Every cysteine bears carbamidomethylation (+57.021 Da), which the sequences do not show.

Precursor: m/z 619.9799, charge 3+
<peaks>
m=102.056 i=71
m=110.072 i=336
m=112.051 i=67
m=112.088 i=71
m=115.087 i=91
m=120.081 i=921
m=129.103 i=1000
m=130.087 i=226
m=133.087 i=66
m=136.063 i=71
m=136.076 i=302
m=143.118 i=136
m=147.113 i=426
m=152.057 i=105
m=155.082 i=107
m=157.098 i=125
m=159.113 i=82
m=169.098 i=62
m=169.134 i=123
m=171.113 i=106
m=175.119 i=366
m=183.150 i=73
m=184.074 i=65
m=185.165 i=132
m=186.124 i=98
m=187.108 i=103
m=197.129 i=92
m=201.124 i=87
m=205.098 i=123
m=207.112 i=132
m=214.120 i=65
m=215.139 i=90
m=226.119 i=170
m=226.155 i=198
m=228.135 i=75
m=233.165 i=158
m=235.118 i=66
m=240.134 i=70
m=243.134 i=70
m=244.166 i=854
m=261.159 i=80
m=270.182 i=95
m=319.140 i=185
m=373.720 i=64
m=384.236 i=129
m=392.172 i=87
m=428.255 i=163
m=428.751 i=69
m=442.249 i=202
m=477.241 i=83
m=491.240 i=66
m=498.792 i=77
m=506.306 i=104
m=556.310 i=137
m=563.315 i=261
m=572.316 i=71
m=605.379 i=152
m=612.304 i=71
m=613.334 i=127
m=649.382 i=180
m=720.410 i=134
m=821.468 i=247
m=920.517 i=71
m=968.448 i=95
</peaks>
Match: LNRPVS(+79.97)PHLEIYDPK (confident)
Monoisotopic mass: 1856.9186 Da
Backbone bonds with an ion: 6 of 14
Measured neutral mass: 1856.918 Da
Order not shown by the fragments: L1-N2, P4-H8, L9-E10, I11-D13
Matched peaks:
mz,ion
102.056,imm(E)
110.072,imm(H)
112.088,imm(R-NH3)
129.103,y1-H2O
130.087,y1-NH3
136.076,imm(Y)
147.113,y1
226.155,y2-H2O
228.135,b2
244.166,y2
373.720,b7-H3PO4++
384.236,b3
442.249,b8-H3PO4++
491.240,b8++
498.792,b9-H3PO4++
563.315,b10-H3PO4++
612.304,b10++
649.382,b6-H3PO4

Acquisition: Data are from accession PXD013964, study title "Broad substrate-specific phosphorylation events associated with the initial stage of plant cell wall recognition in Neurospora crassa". Species: Neurospora crassa. Recorded for this sample: strain: FGSC 2489; genotype: wild type; medium: Vogel's salts, pre-grown on 2% sucrose; treatment: glucomannodextrins; dose: 2 mM; time: 2 minute; extract: IMAC phosphopeptide enrichment. Digested with trypsin. What were the spectra measured on? Q Exactive.